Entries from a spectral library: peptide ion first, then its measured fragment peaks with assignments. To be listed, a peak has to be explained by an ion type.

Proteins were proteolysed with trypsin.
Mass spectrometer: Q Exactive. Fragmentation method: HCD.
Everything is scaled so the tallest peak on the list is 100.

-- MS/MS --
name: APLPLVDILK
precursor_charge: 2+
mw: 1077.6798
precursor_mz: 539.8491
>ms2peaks
84.081 (int. 12) Imm-K-NH3
86.097 (int. 100) Imm-L/I
129.102 (int. 15) y1-H2O
130.086 (int. 9) y1-NH3
141.102 (int. 37) a2
147.113 (int. 11) y1
169.097 (int. 65) b2
183.149 (int. 24) internal PL-CO
201.123 (int. 5) internal DI-CO
211.144 (int. 17) internal PL
229.118 (int. 3) internal DI
260.196 (int. 5) y2
282.181 (int. 6) b3
310.212 (int. 5) internal PLV
328.186 (int. 3) internal LVD
373.281 (int. 4) y3
399.260 (int. 17) y7++
425.239 (int. 16) internal PLVD
488.308 (int. 5) y4
587.375 (int. 5) y5
651.407 (int. 4) internal PLVDIL
700.458 (int. 4) y6
797.512 (int. 27) y7
910.594 (int. 4) y8
How sure: 99%

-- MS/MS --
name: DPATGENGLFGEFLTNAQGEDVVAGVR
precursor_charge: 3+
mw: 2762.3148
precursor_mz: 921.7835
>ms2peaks
197.128 (int. 16) internal LT-H2O
213.087 (int. 45) b2
215.138 (int. 16) internal LT
216.098 (int. 35) internal TN
228.134 (int. 12) internal VAG
284.123 (int. 52) b3
287.135 (int. 11) internal TNA
331.208 (int. 50) y3
334.140 (int. 57) internal FGE
385.171 (int. 14) b4
385.219 (int. 10) y4-NH3
402.245 (int. 71) y4
456.208 (int. 13) internal PATGE
501.315 (int. 43) y5
571.237 (int. 12) b6
600.382 (int. 33) y6
715.408 (int. 32) y7
742.300 (int. 10) b8
844.452 (int. 16) y8
855.380 (int. 25) b9
901.473 (int. 100) y9
1012.511 (int. 12) y10-NH3
1029.532 (int. 13) y10
1100.568 (int. 16) y11
1101.573 (int. 17) y11 isotope
1188.515 (int. 18) b12
1214.607 (int. 25) y12
1411.710 (int. 10) y14-NH3
How sure: 99%

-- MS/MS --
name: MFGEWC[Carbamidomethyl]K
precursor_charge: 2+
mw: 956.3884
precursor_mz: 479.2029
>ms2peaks
84.045 (int. 4) Imm-E-H2O
84.081 (int. 14) Imm-K-NH3
102.055 (int. 2) Imm-E
104.053 (int. 100) Imm-M
120.081 (int. 42) Imm-F
129.102 (int. 11) y1-H2O
130.086 (int. 6) y1-NH3
133.043 (int. 4) Imm-C(cam)
147.113 (int. 10) y1
159.092 (int. 22) Imm-W
177.102 (int. 4) internal FG-CO
205.097 (int. 3) internal FG
251.121 (int. 58) a2
279.116 (int. 4) b2
289.133 (int. 5) y2-H2O
290.117 (int. 2) y2-NH3
307.143 (int. 27) y2
334.139 (int. 4) internal FGE
347.118 (int. 4) internal WC[Carbamidomethyl]
373.150 (int. 5) internal GEW
493.223 (int. 9) y3
679.286 (int. 12) y5
826.353 (int. 4) y6
How sure: 99%

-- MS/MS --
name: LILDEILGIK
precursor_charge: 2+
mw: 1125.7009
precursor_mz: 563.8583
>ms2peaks
84.045 (int. 4) Imm-E-H2O
84.081 (int. 5) Imm-K-NH3
86.097 (int. 100) Imm-L/I
102.055 (int. 3) Imm-E
129.102 (int. 7) y1-H2O
130.086 (int. 4) y1-NH3
147.113 (int. 8) y1
199.180 (int. 54) a2
201.123 (int. 3) internal LD-CO
227.175 (int. 15) b2
229.118 (int. 3) internal LD
245.076 (int. 2) internal DE
260.197 (int. 2) y2
317.218 (int. 8) y3
358.160 (int. 8) internal LDE
430.302 (int. 6) y4
471.245 (int. 3) internal ILDE
543.386 (int. 2) y5
672.429 (int. 3) y6
787.455 (int. 8) y7
900.539 (int. 15) y8
How sure: 99%

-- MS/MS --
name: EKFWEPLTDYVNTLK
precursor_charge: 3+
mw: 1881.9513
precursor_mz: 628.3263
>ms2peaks
130.086 (int. 22) y1-NH3
136.076 (int. 93) Imm-Y
147.113 (int. 38) y1
159.092 (int. 53) Imm-W
183.149 (int. 62) internal PL-CO
211.144 (int. 33) internal PL
216.097 (int. 22) internal NT
217.082 (int. 30) internal TD
227.102 (int. 48) internal EP
240.134 (int. 56) b2-H2O
258.145 (int. 25) b2
260.197 (int. 20) y2
306.160 (int. 30) internal FW-CO
312.192 (int. 20) internal PLT
315.166 (int. 20) internal VNT
334.155 (int. 42) internal FW
361.244 (int. 33) y3
380.145 (int. 24) internal TDY
387.204 (int. 26) b3-H2O
405.212 (int. 25) b3
427.219 (int. 22) internal PLTD
463.198 (int. 22) internal FWE
475.287 (int. 68) y4
574.355 (int. 71) y5
702.323 (int. 31) b5-H2O
720.335 (int. 34) b5
737.418 (int. 75) y6
852.445 (int. 74) y7
953.493 (int. 100) y8
How sure: 99%